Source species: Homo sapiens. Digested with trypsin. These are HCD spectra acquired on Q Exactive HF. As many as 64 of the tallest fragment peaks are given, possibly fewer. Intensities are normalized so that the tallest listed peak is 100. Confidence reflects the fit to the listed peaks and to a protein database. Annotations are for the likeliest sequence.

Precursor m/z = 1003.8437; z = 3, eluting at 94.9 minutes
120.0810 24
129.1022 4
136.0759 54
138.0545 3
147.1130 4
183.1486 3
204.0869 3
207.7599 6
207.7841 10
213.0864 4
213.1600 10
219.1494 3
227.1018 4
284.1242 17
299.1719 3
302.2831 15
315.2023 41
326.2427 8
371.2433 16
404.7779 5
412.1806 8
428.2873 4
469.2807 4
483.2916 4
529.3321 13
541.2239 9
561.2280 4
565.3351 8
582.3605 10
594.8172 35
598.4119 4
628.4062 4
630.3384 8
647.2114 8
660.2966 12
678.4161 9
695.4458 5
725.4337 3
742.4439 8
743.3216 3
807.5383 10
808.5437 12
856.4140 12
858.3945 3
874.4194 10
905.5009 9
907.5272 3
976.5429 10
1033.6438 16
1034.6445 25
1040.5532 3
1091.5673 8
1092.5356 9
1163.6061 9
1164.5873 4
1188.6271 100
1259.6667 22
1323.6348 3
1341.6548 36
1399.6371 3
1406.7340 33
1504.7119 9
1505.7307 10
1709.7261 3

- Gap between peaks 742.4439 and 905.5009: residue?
  Here the gap is 163.0570, a match for tyrosine (Y) with its residue mass of 163.0633.

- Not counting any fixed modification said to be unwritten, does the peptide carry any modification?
  No, none to report.

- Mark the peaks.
  120.0810: imm. F
129.1022: y1-H2O
136.0759: imm. Y
147.1130: y1
213.0864: internal PD
213.1600: b2
284.1242: internal APD
299.1719: internal IAN
315.2023: y3
326.2427: b3
428.2873: y4
529.3321: y5
561.2280: internal PDAYN
565.3351: b6-NH3
582.3605: b6
594.8172: y11++
628.4062: y6
630.3384: y12++
660.2966: internal PDAYNV
678.4161: b7-NH3
695.4458: b7
742.4439: y7
905.5009: y8
907.5272: b9-H2O
976.5429: y9
1040.5532: b10
1091.5673: y10
1188.6271: y11
1259.6667: y12
1323.6348: b13-H2O
1341.6548: b13
1406.7340: y13
1504.7119: b14

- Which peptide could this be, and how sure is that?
  * LVIANALTEDEGDYVFAPDAYNVTLPAK | confident